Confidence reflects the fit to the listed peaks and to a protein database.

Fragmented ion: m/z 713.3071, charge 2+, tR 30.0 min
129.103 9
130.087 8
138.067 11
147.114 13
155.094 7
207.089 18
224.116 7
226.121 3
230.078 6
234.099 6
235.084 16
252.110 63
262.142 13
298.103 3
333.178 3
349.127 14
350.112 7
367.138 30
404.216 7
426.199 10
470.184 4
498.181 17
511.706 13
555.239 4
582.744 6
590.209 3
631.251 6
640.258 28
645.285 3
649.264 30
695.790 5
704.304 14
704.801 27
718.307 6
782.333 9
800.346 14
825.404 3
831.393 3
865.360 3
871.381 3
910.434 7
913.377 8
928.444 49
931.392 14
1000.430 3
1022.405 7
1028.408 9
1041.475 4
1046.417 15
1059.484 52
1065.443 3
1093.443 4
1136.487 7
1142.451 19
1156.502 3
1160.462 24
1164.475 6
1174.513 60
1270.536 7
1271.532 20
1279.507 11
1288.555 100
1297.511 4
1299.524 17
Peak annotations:
- y1, 147.114
- y2, 262.142
- y3, 333.178
- y4, 404.216
- y5, 555.239
- y6, 718.307
- y7, 831.393
- y8, 928.444
- y9, 1059.484
- y10, 1174.513
- y11, 1288.555
- b2, 252.110
- b3, 367.138
- b4, 498.181
- b7, 871.381
- b8, 1022.405
- b8²⁺, 511.706
- b9, 1093.443
- b10, 1164.475
- b10²⁺, 582.744
- b11, 1279.507
- b11²⁺, 640.258
- y1-H2O, 129.103
- y1-NH3, 130.087
- y8-H2O, 910.434
- y9-H2O, 1041.475
- y10-H2O, 1156.502
- y11-H2O, 1270.536
- y11-NH3, 1271.532
- b2-H2O, 234.099
- b2-NH3, 235.084
- b3-H2O, 349.127
- b3-NH3, 350.112
- b11-H2O²⁺, 631.251
- a2, 224.116
- a4, 470.184
- a9, 1065.443
- a10, 1136.487
- precursor-H2O²⁺, 704.304
- precursor-NH3²⁺, 704.801
- int ND, 230.078
Assignment: HNDMPIYEAADK and a sodium ion in place of a proton (+21.982 Da), position not fixed by the fragments
P(correct): 0.90
Measured neutral mass: 1424.600 Da

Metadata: Proteins were cut into peptides with trypsin. Instrument: Orbitrap Exploris 480 (fragmentation by HCD).